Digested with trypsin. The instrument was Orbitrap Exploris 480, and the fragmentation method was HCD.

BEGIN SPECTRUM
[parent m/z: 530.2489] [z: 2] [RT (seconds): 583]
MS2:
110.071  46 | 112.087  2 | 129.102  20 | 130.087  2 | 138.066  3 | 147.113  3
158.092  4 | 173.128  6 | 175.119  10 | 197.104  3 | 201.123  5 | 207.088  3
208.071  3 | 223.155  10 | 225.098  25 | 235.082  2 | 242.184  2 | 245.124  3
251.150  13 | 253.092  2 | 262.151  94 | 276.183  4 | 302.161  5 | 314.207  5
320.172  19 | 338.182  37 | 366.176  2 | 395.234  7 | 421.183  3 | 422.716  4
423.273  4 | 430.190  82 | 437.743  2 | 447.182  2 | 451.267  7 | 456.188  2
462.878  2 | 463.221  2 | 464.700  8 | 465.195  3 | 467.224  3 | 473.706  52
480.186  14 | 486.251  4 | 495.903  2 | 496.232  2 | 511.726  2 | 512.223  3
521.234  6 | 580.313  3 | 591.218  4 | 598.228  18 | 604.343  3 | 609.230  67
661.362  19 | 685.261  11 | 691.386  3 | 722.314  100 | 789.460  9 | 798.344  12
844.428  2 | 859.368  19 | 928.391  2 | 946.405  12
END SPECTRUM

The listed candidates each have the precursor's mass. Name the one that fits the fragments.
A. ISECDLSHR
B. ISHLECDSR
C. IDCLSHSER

Choice B (ISHLECDSR). b and y ions that find a matching peak: 6 for A, 14 for B and 3 for C.

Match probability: 99%
Explained peaks: {"y1": 175.12, "y2": 262.15, "y4": 480.19, "y5": 609.23, "y6": 722.31, "y7": 859.37, "y7^2+": 430.19, "y8": 946.41, "y8^2+": 473.71, "b2": 201.12, "b3": 338.18, "b4": 451.27, "b5": 580.31, "b7": 798.34, "y1-17": 158.09, "y2-17": 245.12, "y5-18": 591.22, "y7-18^2+": 421.18, "y8-18": 928.39, "y8-18^2+": 464.70, "y8-17^2+": 465.20, "b3-18": 320.17, "a2": 173.13, "a4": 423.27, "int SH-28": 197.10, "int SH-18": 207.09, "int HL-28": 223.16, "int SH": 225.10, "int HL": 251.15, "int SHLE": 467.22, "imm. H": 110.07, "imm. R-17": 112.09}